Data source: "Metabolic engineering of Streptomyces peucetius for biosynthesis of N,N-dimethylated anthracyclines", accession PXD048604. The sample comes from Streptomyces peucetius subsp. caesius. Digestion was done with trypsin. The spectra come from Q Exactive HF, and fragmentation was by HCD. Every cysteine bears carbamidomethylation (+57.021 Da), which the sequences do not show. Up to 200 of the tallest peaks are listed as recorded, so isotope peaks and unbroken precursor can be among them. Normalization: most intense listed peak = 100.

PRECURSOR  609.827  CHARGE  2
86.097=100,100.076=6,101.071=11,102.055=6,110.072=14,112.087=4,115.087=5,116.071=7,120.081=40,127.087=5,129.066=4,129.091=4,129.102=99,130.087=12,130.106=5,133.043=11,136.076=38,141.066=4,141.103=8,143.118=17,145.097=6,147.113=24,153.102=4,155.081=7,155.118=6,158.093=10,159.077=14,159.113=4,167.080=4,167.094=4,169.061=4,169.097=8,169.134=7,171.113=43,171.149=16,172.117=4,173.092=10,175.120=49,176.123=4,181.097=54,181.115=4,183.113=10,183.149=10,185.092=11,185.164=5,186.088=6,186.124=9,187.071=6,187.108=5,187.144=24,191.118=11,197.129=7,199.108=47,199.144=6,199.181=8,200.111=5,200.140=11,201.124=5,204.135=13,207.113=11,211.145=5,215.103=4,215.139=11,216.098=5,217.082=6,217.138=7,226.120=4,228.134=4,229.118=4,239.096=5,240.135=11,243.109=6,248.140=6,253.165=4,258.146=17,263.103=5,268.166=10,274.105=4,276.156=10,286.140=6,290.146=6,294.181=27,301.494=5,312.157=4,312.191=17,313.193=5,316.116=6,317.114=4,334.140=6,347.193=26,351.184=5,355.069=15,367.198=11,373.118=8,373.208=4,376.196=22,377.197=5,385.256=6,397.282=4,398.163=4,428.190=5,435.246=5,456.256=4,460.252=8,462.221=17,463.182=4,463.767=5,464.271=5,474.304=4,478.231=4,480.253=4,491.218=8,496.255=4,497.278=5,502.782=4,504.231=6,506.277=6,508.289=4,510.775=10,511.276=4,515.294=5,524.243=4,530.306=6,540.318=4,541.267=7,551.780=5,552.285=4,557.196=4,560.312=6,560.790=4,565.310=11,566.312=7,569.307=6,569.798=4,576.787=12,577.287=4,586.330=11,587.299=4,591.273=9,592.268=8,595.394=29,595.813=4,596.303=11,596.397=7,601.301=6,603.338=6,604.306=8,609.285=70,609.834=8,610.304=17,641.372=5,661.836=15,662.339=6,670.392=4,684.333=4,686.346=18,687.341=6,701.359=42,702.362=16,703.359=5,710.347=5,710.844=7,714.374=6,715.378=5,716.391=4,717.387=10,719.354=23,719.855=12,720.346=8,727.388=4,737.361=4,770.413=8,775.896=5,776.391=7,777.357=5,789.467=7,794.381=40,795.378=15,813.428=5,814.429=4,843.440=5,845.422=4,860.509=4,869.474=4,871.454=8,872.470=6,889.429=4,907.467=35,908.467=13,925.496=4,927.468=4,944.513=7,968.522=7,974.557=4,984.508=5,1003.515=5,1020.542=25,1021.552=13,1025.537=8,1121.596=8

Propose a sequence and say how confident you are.
PTILGQNQYGK 99%

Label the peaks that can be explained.
m/z 86.097: imm(L/I)
m/z 101.071: imm(Q)
m/z 129.102: y1-H2O
m/z 130.087: y1-NH3
m/z 130.106: y1-H2O M+1
m/z 136.076: imm(Y)
m/z 147.113: y1
m/z 171.113: a2
m/z 172.117: a2 M+1
m/z 181.097: b2-H2O
m/z 186.124: y2-H2O
m/z 187.108: y2-NH3
m/z 199.108: b2
m/z 200.111: b2 M+1
m/z 204.135: y2
m/z 294.181: b3-H2O
m/z 312.191: b3
m/z 313.193: b3 M+1
m/z 367.198: y3
m/z 428.190: int(GQNQ)
m/z 478.231: y4-NH3
m/z 510.775: y9 2+
m/z 511.276: y9 2+ M+1
m/z 592.268: y5-NH3
m/z 737.361: y6
m/z 777.357: y7-NH3
m/z 794.381: y7
m/z 795.378: y7 M+1
m/z 907.467: y8
m/z 908.467: y8 M+1
m/z 1003.515: y9-NH3
m/z 1020.542: y9
m/z 1021.552: y9 M+1
m/z 1121.596: y10

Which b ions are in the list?
b2 and b3.